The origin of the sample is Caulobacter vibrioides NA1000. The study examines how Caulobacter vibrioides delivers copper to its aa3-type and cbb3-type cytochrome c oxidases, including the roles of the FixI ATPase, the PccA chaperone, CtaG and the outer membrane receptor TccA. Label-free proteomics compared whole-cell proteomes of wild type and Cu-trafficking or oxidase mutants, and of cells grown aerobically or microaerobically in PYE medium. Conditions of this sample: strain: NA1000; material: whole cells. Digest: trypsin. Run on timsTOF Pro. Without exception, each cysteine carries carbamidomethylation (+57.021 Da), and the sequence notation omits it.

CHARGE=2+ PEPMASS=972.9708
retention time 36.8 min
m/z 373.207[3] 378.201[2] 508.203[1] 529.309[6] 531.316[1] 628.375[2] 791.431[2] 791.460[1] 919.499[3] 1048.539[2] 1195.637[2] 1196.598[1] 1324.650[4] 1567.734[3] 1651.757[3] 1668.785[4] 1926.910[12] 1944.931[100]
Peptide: YLTNEEFEQYVRPEK, 99%
Mods: none | Formula: C88H129N21O29 | Monoisotopic mass: 1943.9265 Da | Share of listed intensity explained: 88% | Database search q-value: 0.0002 | Observed mass: 1943.927 Da | Peptide ends: one end was not made by the enzyme | Order taken from the database: Y1-L2, N4-E5, E6-F7, P13-K15
Fragment ions:
ion	m/z
y3	373.207
y4	529.309
y5	628.375
y6	791.431
y7	919.499
y8	1048.539
y10	1324.650
y12	1567.734
y13	1668.785
b3	378.201
b13-H2O	1651.757
parent	1944.931